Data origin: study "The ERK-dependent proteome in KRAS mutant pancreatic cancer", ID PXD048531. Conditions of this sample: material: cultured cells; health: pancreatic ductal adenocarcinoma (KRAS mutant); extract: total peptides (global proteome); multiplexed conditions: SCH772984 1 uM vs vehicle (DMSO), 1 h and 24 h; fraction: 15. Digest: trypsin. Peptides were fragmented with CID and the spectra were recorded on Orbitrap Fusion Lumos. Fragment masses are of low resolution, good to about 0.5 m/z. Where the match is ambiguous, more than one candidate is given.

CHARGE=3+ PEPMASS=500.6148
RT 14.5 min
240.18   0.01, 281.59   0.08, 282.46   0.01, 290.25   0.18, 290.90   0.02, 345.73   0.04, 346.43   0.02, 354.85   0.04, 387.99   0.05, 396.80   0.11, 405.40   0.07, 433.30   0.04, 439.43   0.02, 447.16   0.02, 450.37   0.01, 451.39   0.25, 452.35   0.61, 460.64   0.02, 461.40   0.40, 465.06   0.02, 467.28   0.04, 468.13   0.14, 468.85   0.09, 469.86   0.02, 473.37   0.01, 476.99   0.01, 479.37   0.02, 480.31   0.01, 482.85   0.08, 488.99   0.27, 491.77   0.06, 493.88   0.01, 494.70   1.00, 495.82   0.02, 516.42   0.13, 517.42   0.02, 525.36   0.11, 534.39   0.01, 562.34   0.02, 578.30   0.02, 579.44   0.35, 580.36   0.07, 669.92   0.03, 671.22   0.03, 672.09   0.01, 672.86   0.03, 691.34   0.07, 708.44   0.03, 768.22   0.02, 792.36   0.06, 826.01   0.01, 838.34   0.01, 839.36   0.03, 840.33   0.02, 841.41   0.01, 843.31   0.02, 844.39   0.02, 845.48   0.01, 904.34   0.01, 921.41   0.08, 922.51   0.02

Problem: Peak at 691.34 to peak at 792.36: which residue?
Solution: Gap 101.02: threonine (T), residue mass 101.05.

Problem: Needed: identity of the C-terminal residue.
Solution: Lysine [K].

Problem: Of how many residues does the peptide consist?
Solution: 8 residues.

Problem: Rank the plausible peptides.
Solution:
1. (tmtpro)-QSGNTEQK(tmtpro) | almost certain, 98%

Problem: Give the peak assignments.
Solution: 290.25 [y2²⁺] | 346.43 [b4²⁺] | 354.85 [y3²⁺] | 451.39 [y1] | 452.35 [b6-H2O²⁺] | 461.40 [b6²⁺] | 494.70 [precursor-H2O³⁺] | 516.42 [b7-H2O²⁺] | 525.36 [b7²⁺ or y7-H2O²⁺] | 579.44 [y2] | 580.36 [y2 M+1] | 691.34 [b4] | 708.44 [y3] | 792.36 [b5] | 921.41 [b6] | 922.51 [b6 M+1]

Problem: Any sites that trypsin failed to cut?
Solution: No site was missed.

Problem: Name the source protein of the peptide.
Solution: Sister chromatid cohesion protein PDS5 homolog B (PDS5B, Q9NTI5), residues 1333 to 1340.